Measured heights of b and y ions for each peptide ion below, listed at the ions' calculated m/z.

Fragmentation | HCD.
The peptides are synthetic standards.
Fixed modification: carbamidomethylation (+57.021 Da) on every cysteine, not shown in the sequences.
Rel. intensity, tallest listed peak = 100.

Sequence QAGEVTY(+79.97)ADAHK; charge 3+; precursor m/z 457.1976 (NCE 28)
147.11	20	y1
178.11	4	y3++
200.10	3	b2
271.14	7	y5++
284.17	22	y2
355.21	31	y3
386.17	4	b4
392.65	27	y6++
443.18	100	y7++
470.24	32	y4
492.71	55	y8++
541.27	65	y5
585.74	16	y10++
612.24	3	b11++
784.30	80	y6
885.35	71	y7
984.42	15	y8

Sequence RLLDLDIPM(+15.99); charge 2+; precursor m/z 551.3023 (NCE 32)
166.05	12	y1
263.11	99	y2
376.19	1	y3
498.30	7	b4
611.39	2	b5
726.41	100	b6
839.50	37	b7

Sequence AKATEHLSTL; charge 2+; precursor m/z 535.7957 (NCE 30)
132.10	46	y1
200.14	63	b2
233.15	50	y2
271.18	13	b3
319.67	7	b6++
320.18	10	y3
372.22	5	b4
376.21	15	b7++
419.72	33	b8++
470.25	28	b9++
500.28	35	y9++
501.27	6	b5
570.32	22	y5
638.33	29	b6
699.37	8	y6
751.41	38	b7
800.41	24	y7
838.44	23	b8
871.45	100	y8
939.49	12	b9

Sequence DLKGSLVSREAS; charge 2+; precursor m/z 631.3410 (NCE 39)
106.05	3	y1
229.12	4	b2
357.21	4	b3
414.23	6	b4
462.23	4	y4
501.27	2	b5
517.29	21	y10++
543.30	1	b10++
549.26	16	y5
573.83	2	y11++
578.82	2	b11++
614.35	1	b6
648.33	21	y6
761.42	14	y7
848.45	22	y8
905.47	100	y9
1033.56	12	y10

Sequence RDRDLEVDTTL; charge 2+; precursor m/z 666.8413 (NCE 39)
132.10	4	y1
233.15	8	y2
272.14	37	b2
393.20	28	b6++
428.24	4	b3
442.73	9	b7++
500.25	100	b8++
543.26	4	b4
550.77	6	b9++
601.29	12	b10++
1061.55	5	y9

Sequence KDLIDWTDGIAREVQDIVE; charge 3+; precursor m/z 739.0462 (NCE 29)
148.06	100	y1
244.13	8	b2
247.13	100	y2
357.21	6	b3
470.30	10	b4
585.32	16	b5
586.32	8	y10++
757.39	2	b13++
771.40	6	b6
806.92	6	b14++
870.95	4	b15++
872.45	8	b7
928.46	35	b16++
929.96	69	y16++
985.00	12	b17++
986.50	41	y17++
987.48	6	b8
1044.50	4	b9

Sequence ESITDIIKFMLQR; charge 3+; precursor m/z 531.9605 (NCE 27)
175.12	2	y1
217.08	4	b2
303.18	4	y2
330.17	4	b3
411.74	13	y6++
416.26	13	y3
468.28	13	y7++
524.82	17	y8++
547.30	9	y4
582.33	46	y9++
632.86	100	y10++
689.40	20	y11++
694.37	17	y5
732.92	8	y12++
822.47	8	y6
935.55	2	y7

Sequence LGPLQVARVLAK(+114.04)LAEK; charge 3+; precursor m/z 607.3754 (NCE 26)
147.11	7	y1
171.11	14	b2
268.17	10	b3
276.16	3	y2
347.19	3	y3
381.25	7	b4
418.26	10	b8++
443.77	3	y7++
460.28	3	y4
467.80	17	b9++
509.31	7	b5
524.34	14	b10++
559.86	7	b11++
571.36	7	y9++
606.87	69	y10++
608.38	3	b6
656.41	45	y11++
680.92	7	b12++
702.41	10	y5
720.44	79	y12++
737.47	3	b13++
772.99	7	b14++
773.45	34	y6
776.98	31	y13++
825.51	69	y14++
837.51	7	b15++
854.02	100	y15++
886.54	7	y7
934.58	3	b9
1047.67	3	b10

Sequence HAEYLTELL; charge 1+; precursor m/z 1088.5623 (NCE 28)
209.10	30	b2
338.15	27	b3
501.21	46	b4
614.29	58	b5
715.34	33	b6
844.38	74	b7
957.47	100	b8

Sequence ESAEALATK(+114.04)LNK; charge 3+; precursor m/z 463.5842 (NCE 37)
131.08	31	y2++
147.11	51	y1
217.08	11	b2
261.16	91	y2
288.12	31	b3
308.69	3	y4++
359.22	12	y5++
374.24	89	y3
394.73	5	y6++
417.16	8	b4
451.28	2	y7++
488.20	15	b5
601.28	4	b6
616.38	67	y4
717.43	93	y5
788.46	100	y6
901.55	17	y7
972.58	10	y8

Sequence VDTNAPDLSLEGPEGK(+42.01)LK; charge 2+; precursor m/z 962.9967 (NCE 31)
147.11	5	y1
215.10	8	b2
260.20	9	y2
316.15	6	b3
487.32	23	y4
501.23	25	b5
712.89	10	y13++
713.42	20	y6
770.44	55	y7
899.48	34	y8
1012.57	19	y9
1099.60	30	y10
1212.68	6	y11
1424.76	100	y13

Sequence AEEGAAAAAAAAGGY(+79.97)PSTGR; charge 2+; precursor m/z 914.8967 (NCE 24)
201.09	3	b2
232.14	3	y2
333.19	2	y3
458.19	7	b5
517.27	54	y5
529.23	16	b6
600.26	29	b7
671.30	34	b8
742.34	40	b9
760.30	6	y6
813.37	40	b10
814.86	4	y18++
817.32	26	y7
874.35	100	y8
884.41	42	b11
945.38	68	y9
955.45	36	b12
1012.47	14	b13
1016.42	66	y10
1069.49	3	b14
1087.46	55	y11
1158.49	58	y12
1229.53	49	y13
1300.57	26	y14
1312.52	17	b15
1371.61	16	y15

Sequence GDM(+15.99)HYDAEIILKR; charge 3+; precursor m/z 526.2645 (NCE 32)
173.06	1	b2
175.12	30	y1
208.65	3	y3++
265.19	20	y4++
303.21	21	y2
320.09	2	b3
321.74	25	y5++
368.12	3	b6++
386.26	1	y6++
403.64	5	b7++
416.30	84	y3
421.78	5	y7++
457.15	2	b4
468.16	7	b8++
479.29	2	y8++
524.71	2	b9++
529.38	100	y4
560.82	8	y9++
620.21	6	b5
629.35	13	y10++
642.47	39	y5
735.24	10	b6
771.51	6	y6
806.28	19	b7
935.32	56	b8
1048.40	13	b9